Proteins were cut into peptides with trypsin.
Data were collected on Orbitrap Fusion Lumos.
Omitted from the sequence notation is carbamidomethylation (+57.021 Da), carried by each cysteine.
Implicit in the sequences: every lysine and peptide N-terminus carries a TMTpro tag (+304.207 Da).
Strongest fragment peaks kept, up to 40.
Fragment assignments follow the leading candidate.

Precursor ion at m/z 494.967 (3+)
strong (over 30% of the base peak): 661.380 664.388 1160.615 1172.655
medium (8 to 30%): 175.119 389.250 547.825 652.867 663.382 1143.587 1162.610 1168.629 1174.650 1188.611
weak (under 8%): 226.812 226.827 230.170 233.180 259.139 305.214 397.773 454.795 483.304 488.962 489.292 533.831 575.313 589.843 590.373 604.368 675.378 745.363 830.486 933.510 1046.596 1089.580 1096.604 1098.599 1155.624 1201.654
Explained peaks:
175.119,y1
389.250,y3
575.313,y5
397.773,b2++
454.795,b3++
483.304,b4++
547.825,b5++
604.368,b6++
259.139,y2-NH3
488.962,precursor-H2O+++
489.292,precursor-NH3+++
305.214,tag ion
ID: GKNGELTR
Confidence: high, 90%
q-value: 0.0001; Observed mass: 1481.879 Da; Order not shown by the fragments: G1-K2